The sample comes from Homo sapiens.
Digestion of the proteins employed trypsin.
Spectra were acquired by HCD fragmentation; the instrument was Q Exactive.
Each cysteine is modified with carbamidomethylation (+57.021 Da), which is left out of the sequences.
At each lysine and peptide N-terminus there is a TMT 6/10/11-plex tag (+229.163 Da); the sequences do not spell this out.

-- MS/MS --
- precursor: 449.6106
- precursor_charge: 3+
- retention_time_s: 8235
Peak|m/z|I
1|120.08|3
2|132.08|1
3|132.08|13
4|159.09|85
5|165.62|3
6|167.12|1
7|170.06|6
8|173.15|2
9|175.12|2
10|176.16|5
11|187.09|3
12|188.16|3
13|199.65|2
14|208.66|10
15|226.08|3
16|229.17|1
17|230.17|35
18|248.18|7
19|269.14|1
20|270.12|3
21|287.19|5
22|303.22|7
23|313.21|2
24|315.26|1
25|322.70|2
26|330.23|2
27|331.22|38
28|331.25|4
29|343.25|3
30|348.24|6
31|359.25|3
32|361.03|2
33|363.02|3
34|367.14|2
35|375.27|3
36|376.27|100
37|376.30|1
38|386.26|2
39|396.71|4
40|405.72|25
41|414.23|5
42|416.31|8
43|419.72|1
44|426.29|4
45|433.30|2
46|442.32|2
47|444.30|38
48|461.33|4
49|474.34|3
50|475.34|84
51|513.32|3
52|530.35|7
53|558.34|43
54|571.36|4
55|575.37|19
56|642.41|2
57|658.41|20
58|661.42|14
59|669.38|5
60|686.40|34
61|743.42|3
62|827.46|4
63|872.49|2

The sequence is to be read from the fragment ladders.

Precursor at m/z 449.6106 and 3+, hence neutral mass 1345.810 Da.

We read the y series from the C-terminus, starting from water plus a proton (19.018):
y1 376.27: +357.25 = K(+229.16)
y2 475.34: +99.07 = V
y3 661.42: +186.08 = W
How far from the last y ion to MH+? 685.40 = an open gap

b ions in order from the N-terminus, measured from a proton (1.007):
b1 331.22: +330.21 = T with the terminal +229.16
b2 444.30: +113.08 = L/I
b3 558.34: +114.04 = N
b4 686.40: +128.06 = Q
b5 872.49: +186.09 = W
Taking water and the last b ion from MH+ leaves 456.32 = a mass that would fit K(+229.16) + V

The match is the peptide TINQWVK. Its calculated mass is 1345.812 Da. The ladders do not distinguish L from I.

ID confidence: very strong
Fragment ions:
159.09 → immonium W
230.17 → whole tag
303.22 → a1+
322.70 → y3-NH3++
331.22 → b1+
359.25 → y1-NH3+
376.27 → y1+
416.31 → a2+
426.29 → b2-H2O+
444.30 → b2+
475.34 → y2+
530.35 → a3+
558.34 → b3+
658.41 → a4+
661.42 → y3+
669.38 → b4-NH3+
686.40 → b4+
872.49 → b5+